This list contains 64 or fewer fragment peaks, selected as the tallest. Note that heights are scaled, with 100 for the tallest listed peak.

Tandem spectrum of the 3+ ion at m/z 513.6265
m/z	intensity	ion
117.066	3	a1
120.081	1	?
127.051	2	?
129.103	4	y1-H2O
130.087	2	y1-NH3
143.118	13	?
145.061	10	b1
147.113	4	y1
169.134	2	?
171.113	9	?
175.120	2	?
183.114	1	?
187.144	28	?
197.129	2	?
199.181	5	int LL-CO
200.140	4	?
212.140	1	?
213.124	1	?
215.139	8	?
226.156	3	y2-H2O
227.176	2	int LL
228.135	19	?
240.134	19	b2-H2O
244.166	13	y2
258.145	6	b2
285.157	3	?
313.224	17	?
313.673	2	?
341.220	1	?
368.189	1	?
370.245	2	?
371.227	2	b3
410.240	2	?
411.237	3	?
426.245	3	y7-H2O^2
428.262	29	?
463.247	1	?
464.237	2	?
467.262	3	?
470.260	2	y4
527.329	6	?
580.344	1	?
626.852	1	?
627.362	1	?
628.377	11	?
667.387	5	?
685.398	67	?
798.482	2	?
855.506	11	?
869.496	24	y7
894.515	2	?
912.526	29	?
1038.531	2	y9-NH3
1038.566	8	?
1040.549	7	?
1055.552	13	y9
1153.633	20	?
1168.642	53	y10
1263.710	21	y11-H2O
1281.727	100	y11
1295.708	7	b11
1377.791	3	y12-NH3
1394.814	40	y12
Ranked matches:
1) (+43.01)-TLLIADSRRPEPK: strong
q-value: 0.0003
From protein: Small ribosomal subunit protein uS9A (RPS16A, P0CX51)
Residues: 115-127

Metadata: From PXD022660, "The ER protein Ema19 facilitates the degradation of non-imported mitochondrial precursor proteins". Species in the dataset: Chlamydomonas reinhardtii and Saccharomyces cerevisiae. Recorded for this sample: material: cell lysate; medium: full medium with 2% glucose; extract: GFP-Trap co-immunoprecipitation, on-bead tryptic digest. For digestion, trypsin was used. The instrument in this experiment was Q Exactive HF. These are deconvoluted peaks, so an ion of higher charge, the precursor included, can appear at its 1+ m/z.